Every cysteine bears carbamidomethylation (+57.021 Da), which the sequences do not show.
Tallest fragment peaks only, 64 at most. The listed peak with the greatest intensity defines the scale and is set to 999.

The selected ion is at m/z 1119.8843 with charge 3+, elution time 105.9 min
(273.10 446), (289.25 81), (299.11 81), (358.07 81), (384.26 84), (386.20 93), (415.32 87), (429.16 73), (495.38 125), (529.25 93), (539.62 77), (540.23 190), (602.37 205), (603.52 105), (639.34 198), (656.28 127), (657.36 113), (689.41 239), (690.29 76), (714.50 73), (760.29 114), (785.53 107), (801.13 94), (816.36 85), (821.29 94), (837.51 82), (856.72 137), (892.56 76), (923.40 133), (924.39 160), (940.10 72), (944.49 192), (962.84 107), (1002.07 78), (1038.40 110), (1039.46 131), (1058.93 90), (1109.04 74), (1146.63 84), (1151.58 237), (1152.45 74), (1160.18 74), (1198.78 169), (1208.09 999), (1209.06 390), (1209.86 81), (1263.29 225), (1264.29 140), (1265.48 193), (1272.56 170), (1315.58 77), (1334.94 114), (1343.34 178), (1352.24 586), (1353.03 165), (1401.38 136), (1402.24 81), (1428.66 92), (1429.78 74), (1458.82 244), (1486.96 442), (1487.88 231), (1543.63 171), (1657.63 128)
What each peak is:
602.37,y5
689.41,y6
760.29,y7
923.40,y8
1151.58,y10
714.50,y12^2
1002.07,y17^2
1058.93,y18^2
1208.09,y21^2
1401.38,y24^2
1486.96,y26^2
1543.63,y27^2
273.10,b3
386.20,b4
656.28,b7
816.36,b8
944.49,b9
1198.78,y21-H2O^2
540.23,b6-NH3
639.34,b7-NH3
785.53,b15-H2O^2
892.56,b17-H2O^2
529.25,a6
1038.40,y9 or b19-H2O^2
603.52,y5 13C
690.29,y6 13C
1152.45,y10 13C
Plausible peptides:
1. SGQIGNVCQPNSLMTLTEYLLDYASPETKK	99%
Modified residues: only the fixed ones | Calculated mass: 3356.6268 Da | Precursor error: +1.3 ppm | Bonds covered: 14 of 29 | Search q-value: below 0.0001 | Protein: Iron-only hydrogenase maturation rSAM protein HydG (hydG, D6GSQ0) | Order not fixed by the main ion series: S1-Q3, G5-N6, P10-S12, M14-E18, Y19-L20, L21-D22, P26-K30

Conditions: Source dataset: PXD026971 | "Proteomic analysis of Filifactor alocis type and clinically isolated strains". Species of origin: Filifactor alocis. Sample details: material: cells; medium: fastidious anaerobe agar; time: 3 days; extract: tryptic digest (PreOmics iST). Digestion enzyme: trypsin. For these measurements the instrument was Orbitrap Fusion and fragmentation was done by HCD. Fragments were measured at unit resolution, so match them within 0.5 m/z.